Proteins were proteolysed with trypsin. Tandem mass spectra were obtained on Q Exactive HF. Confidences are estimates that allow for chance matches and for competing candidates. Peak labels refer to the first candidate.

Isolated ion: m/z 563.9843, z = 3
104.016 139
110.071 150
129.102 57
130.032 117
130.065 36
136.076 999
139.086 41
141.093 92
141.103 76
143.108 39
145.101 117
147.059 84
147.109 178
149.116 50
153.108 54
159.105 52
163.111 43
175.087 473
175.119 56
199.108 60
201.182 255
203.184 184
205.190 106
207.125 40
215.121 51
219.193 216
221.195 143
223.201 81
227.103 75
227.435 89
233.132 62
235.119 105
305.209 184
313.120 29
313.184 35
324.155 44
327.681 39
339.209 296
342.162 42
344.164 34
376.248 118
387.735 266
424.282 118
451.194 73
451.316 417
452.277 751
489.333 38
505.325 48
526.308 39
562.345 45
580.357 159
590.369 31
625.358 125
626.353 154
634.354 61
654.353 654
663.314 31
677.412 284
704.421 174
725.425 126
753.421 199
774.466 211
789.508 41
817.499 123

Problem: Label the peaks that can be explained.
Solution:
451.316	y_1
580.357	y_2
677.412	y_3
339.209	y_3²⁺
774.466	y_4
387.735	y_4²⁺
452.277	b_1
654.353	b_2
753.421	b_3
562.345	y_2-H2O
424.282	a_1
626.353	a_2
725.425	a_3
199.108	internal-PE-CO
227.103	internal-PE
324.155	internal-PPE
136.076	imm(Y)
305.209	cleaved tag

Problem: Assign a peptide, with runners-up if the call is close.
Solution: (+304.21)-FW(+15.99)VYPPEK(+304.21)
Conf.: fairly confident

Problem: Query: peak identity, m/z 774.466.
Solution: The ion at m/z 774.466 is y_4, corresponding to the last 4 residues (PPEK), charge 1+.

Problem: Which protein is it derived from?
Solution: Hemopexin (A0A8C2RCD5), residues 118 to 125; it is shared, with other genes numbering 2.

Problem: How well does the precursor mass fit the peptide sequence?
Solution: The deviation from the calculated m/z of 563.9869 is -4.5 ppm.